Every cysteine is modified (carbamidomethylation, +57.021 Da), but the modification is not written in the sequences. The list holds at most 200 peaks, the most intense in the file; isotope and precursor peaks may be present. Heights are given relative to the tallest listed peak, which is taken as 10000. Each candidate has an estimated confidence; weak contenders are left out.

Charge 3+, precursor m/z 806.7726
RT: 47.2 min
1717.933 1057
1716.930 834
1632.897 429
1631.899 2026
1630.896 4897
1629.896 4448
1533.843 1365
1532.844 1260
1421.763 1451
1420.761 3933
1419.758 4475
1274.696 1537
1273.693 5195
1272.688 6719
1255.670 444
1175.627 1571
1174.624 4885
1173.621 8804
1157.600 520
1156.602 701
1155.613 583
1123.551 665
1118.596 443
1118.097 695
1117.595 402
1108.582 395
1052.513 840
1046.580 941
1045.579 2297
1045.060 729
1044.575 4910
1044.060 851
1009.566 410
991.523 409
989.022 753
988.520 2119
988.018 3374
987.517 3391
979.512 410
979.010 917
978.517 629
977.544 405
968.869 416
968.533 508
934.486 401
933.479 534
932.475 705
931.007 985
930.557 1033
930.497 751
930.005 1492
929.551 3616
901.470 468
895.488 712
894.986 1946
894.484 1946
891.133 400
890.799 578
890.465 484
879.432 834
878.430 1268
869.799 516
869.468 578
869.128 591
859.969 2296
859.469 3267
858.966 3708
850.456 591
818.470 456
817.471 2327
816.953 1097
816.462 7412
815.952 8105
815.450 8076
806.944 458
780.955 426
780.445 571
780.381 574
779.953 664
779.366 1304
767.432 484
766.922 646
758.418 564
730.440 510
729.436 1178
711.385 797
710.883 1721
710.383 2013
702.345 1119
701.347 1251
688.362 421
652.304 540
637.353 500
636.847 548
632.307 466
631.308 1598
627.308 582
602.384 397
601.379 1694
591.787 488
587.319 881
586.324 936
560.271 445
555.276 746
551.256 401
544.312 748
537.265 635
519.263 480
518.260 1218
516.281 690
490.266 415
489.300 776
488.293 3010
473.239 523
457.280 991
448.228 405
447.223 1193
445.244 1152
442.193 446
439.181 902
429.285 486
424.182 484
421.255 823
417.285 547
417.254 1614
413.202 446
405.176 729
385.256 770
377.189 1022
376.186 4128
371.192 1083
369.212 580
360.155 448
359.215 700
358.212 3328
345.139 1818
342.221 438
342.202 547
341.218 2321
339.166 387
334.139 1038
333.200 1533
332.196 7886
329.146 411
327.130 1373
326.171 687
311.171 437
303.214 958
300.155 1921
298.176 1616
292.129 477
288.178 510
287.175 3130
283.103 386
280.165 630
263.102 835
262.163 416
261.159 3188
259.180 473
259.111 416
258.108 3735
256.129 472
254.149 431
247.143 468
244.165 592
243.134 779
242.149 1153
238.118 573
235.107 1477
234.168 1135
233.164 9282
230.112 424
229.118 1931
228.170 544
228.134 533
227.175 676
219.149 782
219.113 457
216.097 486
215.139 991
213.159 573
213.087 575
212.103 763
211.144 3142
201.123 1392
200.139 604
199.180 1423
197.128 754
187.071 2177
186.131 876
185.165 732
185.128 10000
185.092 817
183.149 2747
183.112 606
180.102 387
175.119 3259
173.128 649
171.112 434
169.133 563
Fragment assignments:
mz,ion
175.12,y1 +R
303.21,y2 +K
417.25,y3 +N
488.29,y4 +A
601.38,y5 +I
729.44,y6 +Q
929.55,y8 +IS
1044.58,y9 +D
1173.62,y10 +E
587.32,y10++
1272.69,y11 +V
636.85,y11++
1419.76,y12 +F
710.38,y12++
1532.84,y13 +L
766.92,y13++
1629.90,y14 +P
815.45,y14++
1716.93,y15 +S
858.97,y15++
894.48,y16++ +A
930.01,y17++ +A
987.52,y18++ +D
1044.06,y19++ +I
1117.60,y20++ +F
185.13,b2 +AI
332.20,b3 +F
1155.61,y10-H2O
1156.60,y10-NH3
1255.67,y11-NH3
758.42,y13-NH3++
850.46,y15-NH3++
978.52,y18-H2O++
979.01,y18-NH3++
1108.58,y20-H2O++
173.13,int IS-CO
183.11,int IS-H2O
183.15,int PL-CO
185.09,int SP
187.07,int DA
201.12,int IS
211.14,int PL
212.10,int AAS-H2O
216.10,int SQ
219.15,int FV-CO
229.12,int ID
230.11,int AAS
233.16,int IF-CO
238.12,int ASP-H2O
242.15,int QI
247.14,int FV
256.13,int ASP
258.11,int DAA
261.16,int IF
280.17,int SPL-H2O
298.18,int SPL
300.16,int IDA
345.14,int DAAS
358.21,int PLF
369.21,int ASPL
371.19,int IDAA
376.19,int FID
445.24,int SPLF
447.22,int FIDA
457.28,int PLFV
586.32,int PLFVE
701.35,int PLFVED
186.13,b2 isotope
234.17,int IF-CO isotope
259.11,int DAA isotope
262.16,int IF isotope
333.20,b3 isotope
359.22,int PLF isotope
377.19,int FID isotope
448.23,int FIDA isotope
489.30,y4 isotope
602.38,y5 isotope
637.35,y11++ isotope
702.35,int PLFVED isotope
710.88,y12++ isotope
711.39,y12++ 2nd isotope
730.44,y6 isotope
815.95,y14++ isotope
859.47,y15++ isotope
859.97,y15++ 2nd isotope
894.99,y16++ isotope
895.49,y16++ 2nd isotope
930.56,y8 isotope
979.51,y18-NH3++ isotope
988.02,y18++ isotope
988.52,y18++ 2nd isotope
989.02,y18++ 3rd isotope
1045.58,y9 isotope
1046.58,y9 2nd isotope
1118.10,y20++ isotope
1118.60,y20++ 2nd isotope
1157.60,y10-NH3 isotope
1174.62,y10 isotope
1175.63,y10 2nd isotope
1273.69,y11 isotope
1274.70,y11 2nd isotope
1420.76,y12 isotope
1421.76,y12 2nd isotope
1533.84,y13 isotope
1630.90,y14 isotope
1631.90,y14 2nd isotope
1632.90,y14 3rd isotope
1717.93,y15 isotope
Best candidate: AIFIDAASPLFVEDISQIANKR [0.99]
Modifications: none; Chemical formula: C110H176N28O33; Matched intensity: 75%; Protein's organism: Coprothermobacter proteolyticus; Precursor neutral mass: 2417.296 Da; Termini: one end was not made by the enzyme

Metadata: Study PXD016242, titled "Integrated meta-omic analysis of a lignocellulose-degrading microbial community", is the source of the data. Sample conditions: organism: SEM1b microbial consortium (Ruminiclostridium thermocellum, Coprothermobacter proteolyticus, Methanothermobacter thermautotrophicus and others); material: cells from culture; medium: spruce cellulose medium; time: 18 h. enzyme=trypsin. Fragmentation by HCD; spectra measured on Q Exactive.